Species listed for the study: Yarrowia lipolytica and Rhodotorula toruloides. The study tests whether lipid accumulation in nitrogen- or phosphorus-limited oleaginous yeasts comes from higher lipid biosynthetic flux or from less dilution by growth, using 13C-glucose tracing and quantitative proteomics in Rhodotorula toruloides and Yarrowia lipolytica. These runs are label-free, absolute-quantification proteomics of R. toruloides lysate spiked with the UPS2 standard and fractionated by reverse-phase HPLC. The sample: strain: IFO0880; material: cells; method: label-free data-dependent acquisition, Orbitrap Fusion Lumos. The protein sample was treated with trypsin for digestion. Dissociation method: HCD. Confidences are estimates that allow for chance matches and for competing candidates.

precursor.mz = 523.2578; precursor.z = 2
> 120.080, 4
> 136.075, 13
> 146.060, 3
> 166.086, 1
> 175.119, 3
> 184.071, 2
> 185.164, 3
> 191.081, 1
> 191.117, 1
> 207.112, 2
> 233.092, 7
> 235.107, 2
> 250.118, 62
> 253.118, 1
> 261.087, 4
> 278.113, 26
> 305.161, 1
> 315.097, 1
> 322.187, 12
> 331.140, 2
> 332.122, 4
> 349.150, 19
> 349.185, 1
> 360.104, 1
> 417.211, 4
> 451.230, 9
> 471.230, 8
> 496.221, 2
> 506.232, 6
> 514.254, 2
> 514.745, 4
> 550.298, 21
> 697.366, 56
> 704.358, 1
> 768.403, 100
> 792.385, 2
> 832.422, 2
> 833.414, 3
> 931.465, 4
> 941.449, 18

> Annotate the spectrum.
120.080  imm F
136.075  imm Y
175.119  y1
207.112  YA-CO internal
235.107  YA internal
250.118  a2
261.087  b2-NH3
278.113  b2
305.161  y2-NH3
322.187  y2
331.140  b3-H2O
332.122  b3-NH3
349.150  b3
349.185  y5++
451.230  y3
496.221  b4
514.254  p-H2O++
514.745  p-NH3++
550.298  y4
697.366  y5
768.403  y6
931.465  y7

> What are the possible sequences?
NYAFVEFR (0.99)

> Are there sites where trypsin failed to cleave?
No missed cleavages.

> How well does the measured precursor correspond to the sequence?
The computed m/z is 523.2587; the error is therefore -1.8 ppm.

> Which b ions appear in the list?
b2, b3 and b4.

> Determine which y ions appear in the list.
y1, y2, y3, y4, y5, y6 and y7.